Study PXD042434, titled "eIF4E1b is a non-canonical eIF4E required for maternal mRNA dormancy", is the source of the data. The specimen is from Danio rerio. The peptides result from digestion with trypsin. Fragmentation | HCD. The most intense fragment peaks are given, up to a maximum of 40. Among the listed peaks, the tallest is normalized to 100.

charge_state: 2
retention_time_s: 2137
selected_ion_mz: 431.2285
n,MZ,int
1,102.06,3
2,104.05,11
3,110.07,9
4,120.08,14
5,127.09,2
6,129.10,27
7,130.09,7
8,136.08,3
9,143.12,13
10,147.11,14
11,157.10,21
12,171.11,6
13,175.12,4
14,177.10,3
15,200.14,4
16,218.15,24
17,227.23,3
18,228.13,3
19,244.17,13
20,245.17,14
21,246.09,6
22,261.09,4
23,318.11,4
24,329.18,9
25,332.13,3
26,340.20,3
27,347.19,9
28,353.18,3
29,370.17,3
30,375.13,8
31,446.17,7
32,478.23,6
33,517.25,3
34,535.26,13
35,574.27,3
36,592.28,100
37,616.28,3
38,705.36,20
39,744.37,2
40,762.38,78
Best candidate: VGIGGMEAK
Chance of being right: 99%
Molecular formula: C36H64N10O12S | Calculated mass: 860.4426 Da | Mass error: -0.2 ppm | Share of listed intensity explained: 83% | Cleavages seen: 8 of 8 | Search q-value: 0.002 | Taxon: Danio rerio | Precursor neutral mass: 860.442 Da | Order not shown by the fragments: none
Peaks accounted for: 592.28 y6, 762.38 y8, 129.10 a2, 218.15 y2, 157.10 b2, 705.36 y7, 147.11 y1, 143.12 int(GI-CO), 535.26 y5, 104.05 imm. M, 329.18 y3-H2O, 347.19 y3, 375.13 int(GGME), 130.09 y1-NH3, 171.11 int(GI), 246.09 int(GGM), 478.23 y4, 261.09 int(ME), 200.14 y2-H2O, 318.11 int(GME), 102.06 imm. E, 517.25 y5-H2O, 353.18 y7^2, 228.13 int(GIG), 332.13 int(MEA), 574.27 y6-H2O, 744.37 y8-H2O